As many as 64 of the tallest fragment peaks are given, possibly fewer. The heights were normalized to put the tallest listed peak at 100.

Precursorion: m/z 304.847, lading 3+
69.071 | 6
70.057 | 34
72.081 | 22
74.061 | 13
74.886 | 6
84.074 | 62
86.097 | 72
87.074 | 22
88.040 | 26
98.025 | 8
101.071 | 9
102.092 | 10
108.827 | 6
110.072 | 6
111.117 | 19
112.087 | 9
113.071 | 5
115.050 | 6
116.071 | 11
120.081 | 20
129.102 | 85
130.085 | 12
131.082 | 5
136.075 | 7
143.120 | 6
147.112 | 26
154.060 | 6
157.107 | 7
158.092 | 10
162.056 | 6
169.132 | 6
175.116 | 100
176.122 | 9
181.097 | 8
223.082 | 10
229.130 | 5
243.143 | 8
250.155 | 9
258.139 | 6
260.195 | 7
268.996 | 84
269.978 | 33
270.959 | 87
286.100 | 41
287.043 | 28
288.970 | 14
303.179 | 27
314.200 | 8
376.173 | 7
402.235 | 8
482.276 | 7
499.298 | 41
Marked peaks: 175.116 y(1); 303.179 y(2); 499.298 y(4); 250.155 y(4)^2; 314.200 y(5)^2; 157.107 y(1)-H2O; 158.092 y(1)-NH3; 482.276 y(4)-NH3; 88.040 a(1); 72.081 Imm-V; 86.097 Imm-L/I; 101.071 Imm-Q; 112.087 Imm-R-NH3
Candidate: DGLKPVQR (confidence 95%)
Chemical formula: C39H69N13O12
Explained intensity: 32%
Source protein: DNA topoisomerase 4 subunit A (parC, P72525)
Residues: 35-42
Organism: Streptococcus pneumoniae
Order not shown by the fragments: D1-L3, P5-V6

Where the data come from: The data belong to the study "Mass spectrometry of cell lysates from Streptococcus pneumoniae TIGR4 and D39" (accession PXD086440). Species listed for the study: Streptococcus pneumoniae TIGR4 and Streptococcus pneumoniae D39. Sample conditions: strain: TIGR4; genotype: wild type; material: cell lysate; extract: size-exclusion fractions 4-5, >10 kDa, SDS-PAGE band. Peptides were produced with trypsin as the protease. Run on Q Exactive HF.